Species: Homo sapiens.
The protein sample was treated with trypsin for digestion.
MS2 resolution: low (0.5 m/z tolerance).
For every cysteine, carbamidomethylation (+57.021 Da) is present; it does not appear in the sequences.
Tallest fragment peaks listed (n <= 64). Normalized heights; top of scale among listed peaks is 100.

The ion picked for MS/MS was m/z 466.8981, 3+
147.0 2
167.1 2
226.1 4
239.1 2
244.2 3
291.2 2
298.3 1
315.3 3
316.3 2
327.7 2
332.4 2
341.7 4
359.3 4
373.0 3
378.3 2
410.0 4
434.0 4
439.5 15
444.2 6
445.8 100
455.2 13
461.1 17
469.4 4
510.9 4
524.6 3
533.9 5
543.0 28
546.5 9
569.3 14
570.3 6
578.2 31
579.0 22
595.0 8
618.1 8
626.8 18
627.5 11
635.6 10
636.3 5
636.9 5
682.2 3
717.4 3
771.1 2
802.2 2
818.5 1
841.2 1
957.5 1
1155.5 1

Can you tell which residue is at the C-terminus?
K, lysine.

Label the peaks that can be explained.
147.0  y1 +K
244.2  y2 +P
444.2  y4 +EA
682.2  y6 +TH
341.7  y6++
717.4  b7
359.3  b7++
410.0  b8++ +T
1155.5  b11 +HEA
578.2  b11++
626.8  b12++ +P
226.1  y2-H2O
469.4  b9-H2O++
569.3  b11-H2O++
543.0  y10++ or b10++
461.1  precursor-H2O+++

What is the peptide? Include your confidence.
ASRPSAM[Oxidation]THEAPK
Assignment confidence: 0.99
Other possibilities: none

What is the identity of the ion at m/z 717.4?
Peak at m/z 717.4, assigned b7: the first 7 residues (ASRPSAM), charge 1+.

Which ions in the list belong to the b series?
b7, b8, b11 and b12.

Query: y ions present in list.
y1, y2, y4 and y6.